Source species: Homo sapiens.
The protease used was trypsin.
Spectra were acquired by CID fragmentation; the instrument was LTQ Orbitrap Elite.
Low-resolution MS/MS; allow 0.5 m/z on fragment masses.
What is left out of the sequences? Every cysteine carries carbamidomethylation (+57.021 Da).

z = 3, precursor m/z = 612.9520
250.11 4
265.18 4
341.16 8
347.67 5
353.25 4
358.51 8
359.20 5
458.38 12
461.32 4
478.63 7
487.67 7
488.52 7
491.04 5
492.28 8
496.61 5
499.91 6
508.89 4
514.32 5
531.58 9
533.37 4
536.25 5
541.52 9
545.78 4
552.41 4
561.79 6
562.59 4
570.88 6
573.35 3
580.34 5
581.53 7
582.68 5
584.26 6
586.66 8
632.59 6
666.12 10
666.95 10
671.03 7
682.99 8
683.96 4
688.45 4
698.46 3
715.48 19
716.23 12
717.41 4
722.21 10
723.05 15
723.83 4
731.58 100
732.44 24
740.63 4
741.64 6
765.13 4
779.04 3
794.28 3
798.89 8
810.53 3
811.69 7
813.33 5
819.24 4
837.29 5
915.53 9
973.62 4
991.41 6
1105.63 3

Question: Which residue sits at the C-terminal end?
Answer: It is lysine (K).

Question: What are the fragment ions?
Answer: 715.48 y6, 915.53 y8 +SL, 458.38 y8(2+), 508.89 y9(2+) +T, 552.41 y10(2+) +S, 632.59 y11(2+) +C, 682.99 y12(2+) +T, 731.58 y13(2+) +P, 541.52 y14(3+) +C, 698.46 y6-NH3, 359.20 b3-NH3, 716.23 b6-H2O, 717.41 b6-H2O+i

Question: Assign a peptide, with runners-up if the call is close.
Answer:
1. QSCPTCSTSLLNGHFK (near certain)